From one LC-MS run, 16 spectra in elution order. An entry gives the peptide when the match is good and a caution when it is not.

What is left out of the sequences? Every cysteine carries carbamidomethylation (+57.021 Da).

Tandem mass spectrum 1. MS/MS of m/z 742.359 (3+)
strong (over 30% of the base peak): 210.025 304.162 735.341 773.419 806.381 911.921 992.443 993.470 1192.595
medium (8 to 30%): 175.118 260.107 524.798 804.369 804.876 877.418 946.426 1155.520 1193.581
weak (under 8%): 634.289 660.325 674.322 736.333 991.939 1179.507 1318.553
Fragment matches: y1 175.12, y5 634.29, y6 735.34, y7 806.38, y8 877.42, y9 992.44, y10 1155.52, y11 1318.55, y17^2+ 991.94, b11^2+ 674.32, y14-18^2+ 804.37, y14-18^2+ iso1 804.88
Top candidate: IKGYHAHVYYDAATMEQAR at M+1 (99%)
Modifications: none | Formula: C99H146N28O29S | Intensity explained: 37% | Measured neutral mass: 2224.055 Da (M+1 peak) | Stretches of unproven order: I1-K2, G3-V8, M15-A18

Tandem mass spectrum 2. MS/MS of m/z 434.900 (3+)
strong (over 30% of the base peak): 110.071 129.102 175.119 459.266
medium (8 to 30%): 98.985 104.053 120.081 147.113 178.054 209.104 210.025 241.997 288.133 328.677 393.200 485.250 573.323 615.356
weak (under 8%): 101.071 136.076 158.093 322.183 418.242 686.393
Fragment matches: y1 175.12, y4 459.27, y6 615.36, y7 686.39, b2 209.10, b3 322.18, b4 485.25, y1-17 158.09, imm(M) 104.05, imm(H) 110.07, imm(Y) 136.08
Top candidate: HAIYMAGVANVR at M+1 (99%)
Modifications: none | Formula: C57H92N18O15S | Intensity explained: 52% | Measured neutral mass: 1301.678 Da (M+1 peak) | Stretches of unproven order: H1-A2, G7-V8, A9-V11

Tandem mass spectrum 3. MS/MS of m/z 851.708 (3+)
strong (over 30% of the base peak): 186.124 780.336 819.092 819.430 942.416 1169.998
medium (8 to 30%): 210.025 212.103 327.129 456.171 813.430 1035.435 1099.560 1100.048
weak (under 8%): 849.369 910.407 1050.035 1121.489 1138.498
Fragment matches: y7 849.37, y8 1035.44, y16^2+ 942.42, y19^2+ 1121.49, y20^2+ 1170.00, y20^3+ 780.34, b11 1138.50, a2 186.12, int PN 212.10, int PND 327.13, int PNDE 456.17
Top candidate: NVPNDEPGM[+15.9949]APHEIWSNESQER at M+1 (85%)
Modifications: oxidation on M9 | Formula: C106H158N32O40S | Intensity explained: 68% | Measured neutral mass: 2552.102 Da (M+1 peak) | Stretches of unproven order: N1-V2, N4-E6, P7-P11, H12-I14, S16-R22

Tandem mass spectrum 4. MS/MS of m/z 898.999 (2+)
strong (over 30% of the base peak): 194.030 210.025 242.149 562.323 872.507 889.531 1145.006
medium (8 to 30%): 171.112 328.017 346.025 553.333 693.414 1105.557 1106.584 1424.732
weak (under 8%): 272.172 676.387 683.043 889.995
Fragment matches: y2 272.17, y6 693.41, y8 889.53, y10^2+ 562.32, b2 171.11, b3 242.15, y6-17 676.39, y8-17 872.51
Top candidate: VAAISTEAYPVPAPRPR at M+2 (90%)
Modifications: none | Formula: C81H131N23O23 | Intensity explained: 56% | Measured neutral mass: 1795.983 Da (M+2 peak) | Stretches of unproven order: V1-A2, I4-E7, A8-Y9, P10-V11, P12-R15, P16-R17

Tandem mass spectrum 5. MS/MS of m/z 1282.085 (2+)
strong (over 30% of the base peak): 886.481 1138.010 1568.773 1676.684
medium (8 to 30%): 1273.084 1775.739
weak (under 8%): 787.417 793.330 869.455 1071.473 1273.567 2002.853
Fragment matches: y7 793.33, y16 1676.68, y17 1775.74, y19 2002.85, b7 787.42, b8 886.48, b8-17 869.46, parent-17^2+ 1273.08
Top candidate: CKATVNLVPGDEIAADDEGESESR at M+1 (60%)
Measured neutral mass: 2562.155 Da (M+1 peak)

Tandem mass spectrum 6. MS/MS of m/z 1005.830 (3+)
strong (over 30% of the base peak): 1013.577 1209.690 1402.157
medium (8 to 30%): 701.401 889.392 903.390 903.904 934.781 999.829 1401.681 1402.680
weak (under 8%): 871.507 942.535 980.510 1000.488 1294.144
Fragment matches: y6 701.40, y8 871.51, y9 942.54, y10 1013.58, y12 1209.69, y27^2+ 1401.68, y27^3+ 934.78, b17^2+ 903.39, parent-17^3+ 999.83
Top candidate: VISEGGDFNHGFTYSGHPVAAAVGLENLR at M+1 (30%) or VLSEGGDFNHGFTYSGHPVAAAVGLENLR at M+1 (30%)
Measured neutral mass: 3014.468 Da (M+1 peak)

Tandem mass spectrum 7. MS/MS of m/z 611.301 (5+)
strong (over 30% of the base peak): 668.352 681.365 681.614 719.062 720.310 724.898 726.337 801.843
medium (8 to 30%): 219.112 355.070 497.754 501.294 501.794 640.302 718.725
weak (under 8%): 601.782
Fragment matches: y11^2+ 640.30, y12^2+ 720.31, y13^2+ 801.84, b9^2+ 497.75, b12^2+ 668.35, b13^2+ 724.90
Top candidate: RSPRPDDVAIDILYCGVCHSDIHQAR at M+2 (60%)
Measured neutral mass: 3051.469 Da (M+2 peak)

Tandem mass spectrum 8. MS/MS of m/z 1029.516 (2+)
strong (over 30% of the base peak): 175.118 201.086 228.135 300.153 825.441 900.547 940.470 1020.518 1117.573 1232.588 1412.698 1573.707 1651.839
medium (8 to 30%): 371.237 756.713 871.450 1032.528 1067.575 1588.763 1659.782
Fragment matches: y1 175.12, y10 1232.59, y13 1573.71, b3 371.24, b7 825.44, b8 940.47, int EA 201.09
Top candidate: LTRIPEDDLEQQMEALR at M+1 (90%)
Modifications: none | Formula: C86H145N25O31S | Intensity explained: 45% | Measured neutral mass: 2057.017 Da (M+1 peak) | Stretches of unproven order: L1-R3, P5-D7, L9-L16

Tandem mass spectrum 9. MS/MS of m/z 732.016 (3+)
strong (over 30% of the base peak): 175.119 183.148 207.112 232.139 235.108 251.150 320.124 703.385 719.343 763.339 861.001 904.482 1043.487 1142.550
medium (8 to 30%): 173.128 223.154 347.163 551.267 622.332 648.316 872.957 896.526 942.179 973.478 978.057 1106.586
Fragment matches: y1 175.12, y2 232.14, y3 347.16, y6 648.32, y7 763.34, y9 973.48, b2 235.11, a2 207.11
Top candidate: SFVAGSLQTTDNPLDMAVN[+0.9840]GR (90%)
Modifications: deamidation on N19 | Formula: C92H148N26O34S | Intensity explained: 30% | Measured neutral mass: 2193.026 Da | Stretches of unproven order: S1-F2, V3-N12, P13-L14, M16-V18

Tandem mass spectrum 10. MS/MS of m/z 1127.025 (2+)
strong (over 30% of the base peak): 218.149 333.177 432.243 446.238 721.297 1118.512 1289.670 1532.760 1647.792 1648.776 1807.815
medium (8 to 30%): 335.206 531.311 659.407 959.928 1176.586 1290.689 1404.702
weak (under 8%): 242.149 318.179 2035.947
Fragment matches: y2 218.15, y3 333.18, y4 432.24, y5 531.31, y6 659.41, y10 1176.59, y11 1289.67, y12 1404.70, y14 1532.76, y15 1647.79, y16 1807.82, b3 318.18, b4 446.24, b6 721.30, y17-17^2+ 959.93, parent-17^2+ 1118.51, int LQ 242.15
Top candidate: FGLQCN[+0.9840]GADLSEWDKVVDAK (99%)
Modifications: deamidation on N6 | Formula: C98H149N25O34S | Intensity explained: 92% | Measured neutral mass: 2252.035 Da | Stretches of unproven order: F1-L3, G7-A8, S11-D14, A19-K20

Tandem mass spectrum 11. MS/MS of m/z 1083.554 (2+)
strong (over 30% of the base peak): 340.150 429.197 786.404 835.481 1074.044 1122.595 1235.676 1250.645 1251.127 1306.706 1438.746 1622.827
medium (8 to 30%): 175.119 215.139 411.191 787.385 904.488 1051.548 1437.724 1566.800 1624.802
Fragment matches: y1 175.12, y7 835.48, y9 1051.55, y10 1122.60, y11 1235.68, y12 1306.71, y13 1437.72, y16 1622.83, b4 429.20, b3-18 340.15, b4-18 411.19, a2 215.14, parent-17^2+ 1074.04
Top candidate: EIDALGGAMALATDKSGIQFR at M+2 (90%)
Modifications: none | Formula: C93H154N26O31S | Intensity explained: 67% | Measured neutral mass: 2165.093 Da (M+2 peak) | Stretches of unproven order: E1-A4, G6-A8, T13-D14, K15-F20

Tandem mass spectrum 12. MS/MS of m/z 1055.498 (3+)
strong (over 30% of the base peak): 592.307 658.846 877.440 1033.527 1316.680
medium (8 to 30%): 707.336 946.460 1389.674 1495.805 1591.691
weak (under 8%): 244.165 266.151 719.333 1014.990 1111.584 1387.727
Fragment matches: y2 244.17, y6 592.31, y7 707.34, y9 877.44, y11 1033.53, y14 1316.68, y14^2+ 658.85, y15 1387.73, b7 719.33, b9 946.46, b15 1591.69
Top candidate: AGVEAQYNIDQGDTEWAPSVGVGLN[+0.9840]FGGSPK (90%)
Modifications: deamidation on N25 | Formula: C139H206N36O49 | Intensity explained: 86% | Measured neutral mass: 3163.472 Da | Stretches of unproven order: A1-Y7, N8-I9, D10-E15, P18-V20, G21-V22, G23-L24, F26-S29, P30-K31

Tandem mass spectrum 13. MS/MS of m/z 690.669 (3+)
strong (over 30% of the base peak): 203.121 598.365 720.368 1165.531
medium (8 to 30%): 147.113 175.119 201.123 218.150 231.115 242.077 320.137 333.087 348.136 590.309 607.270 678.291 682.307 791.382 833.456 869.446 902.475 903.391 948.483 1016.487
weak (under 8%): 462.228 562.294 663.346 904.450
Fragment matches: y1 147.11, y2 218.15, y5 562.29, y6 663.35, y7 720.37, y8 833.46, y9 948.48, y11 1165.53, b2 231.12, b7 678.29, b8 791.38, b9 904.45, y2-17 201.12, a2 203.12, int GCD 333.09
Top candidate: MVFN[+0.9840]GGALIGCDLGTMNVAK at M+1 (90%)
Modifications: deamidation on N4 | Formula: C88H145N23O28S3 | Intensity explained: 63% | Measured neutral mass: 2068.985 Da (M+1 peak) | Stretches of unproven order: M1-V2, F3-A7, G10-C11, M16-V18

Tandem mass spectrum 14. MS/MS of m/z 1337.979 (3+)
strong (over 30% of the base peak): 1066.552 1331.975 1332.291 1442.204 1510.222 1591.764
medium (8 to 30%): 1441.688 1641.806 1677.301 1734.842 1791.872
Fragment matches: y17 1791.87, y20^2+ 1066.55, y26^2+ 1441.69, y27^2+ 1510.22, y28^2+ 1591.76, parent-17^3+ 1331.98
Top candidate: GSNTALDAVYHFNNPYDAIRPYVSAGFSHQSLGQTGR at M+1 (35%) or GSNTALDAVYHFN[+0.9840]NPYDAIRPYVSAGFSHQSLGQTGR (10%) or GSNTALDAVYHFNN[+0.9840]PYDAIRPYVSAGFSHQSLGQTGR (5%)
Measured neutral mass: 4010.915 Da (M+1 peak)

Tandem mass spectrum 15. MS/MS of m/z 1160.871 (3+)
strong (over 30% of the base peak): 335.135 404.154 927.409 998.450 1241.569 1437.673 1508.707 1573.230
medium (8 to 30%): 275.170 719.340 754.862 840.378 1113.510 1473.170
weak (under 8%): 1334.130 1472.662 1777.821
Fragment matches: y2 275.17, y7 840.38, y8 927.41, y9 998.45, y11 1241.57, y13 1437.67, y13^2+ 719.34, y14 1508.71, y14^2+ 754.86, y29^2+ 1472.66, b3 335.14, b4-18 404.15, y29^2+ iso1 1473.17
Top candidate: NGYSIYDAIGTVTSGGDEAVAPVGWASPDTHDQK at M+2 (90%)
Modifications: none | Formula: C151H224N40O55 | Intensity explained: 90% | Measured neutral mass: 3479.591 Da (M+2 peak) | Stretches of unproven order: N1-Y3, S4-I5, Y6-V20, P22-V23, G24-W25, P28-D32, Q33-K34

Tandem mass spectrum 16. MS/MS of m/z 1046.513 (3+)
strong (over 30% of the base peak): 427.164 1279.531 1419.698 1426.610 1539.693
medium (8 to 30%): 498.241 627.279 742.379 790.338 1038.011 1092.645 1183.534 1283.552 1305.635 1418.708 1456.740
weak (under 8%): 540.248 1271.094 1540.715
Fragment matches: y4 498.24, y5 627.28, y6 790.34, y10 1279.53, y11 1426.61, y12 1539.69, b14^2+ 742.38, y20-17^2+ 1183.53
Top candidate: AKVEVLLEQTGADELIFTCDLYEHADR at M+2 (85%)
Modifications: only the fixed ones | Formula: C137H215N35O47S | Intensity explained: 60% | Measured neutral mass: 3136.517 Da (M+2 peak) | Stretches of unproven order: A1-E14, T18-L21, H24-R27

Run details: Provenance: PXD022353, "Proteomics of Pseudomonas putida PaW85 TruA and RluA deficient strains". Material from Pseudomonas putida KT2440 was analysed. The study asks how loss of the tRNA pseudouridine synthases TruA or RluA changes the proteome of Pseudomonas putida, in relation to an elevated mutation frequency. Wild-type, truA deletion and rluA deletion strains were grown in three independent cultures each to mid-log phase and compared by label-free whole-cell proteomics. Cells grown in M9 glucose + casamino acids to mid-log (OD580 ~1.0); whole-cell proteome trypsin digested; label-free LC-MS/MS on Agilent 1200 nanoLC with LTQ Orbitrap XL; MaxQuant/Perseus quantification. Recorded for this sample: strain: PaW85 (KT2440 isogenic); material: whole cells; genotype: rluA deletion; medium: M9 glucose + casamino acids; time: mid-log phase. Protease used: trypsin. The mass spectrometer was LTQ Orbitrap XL.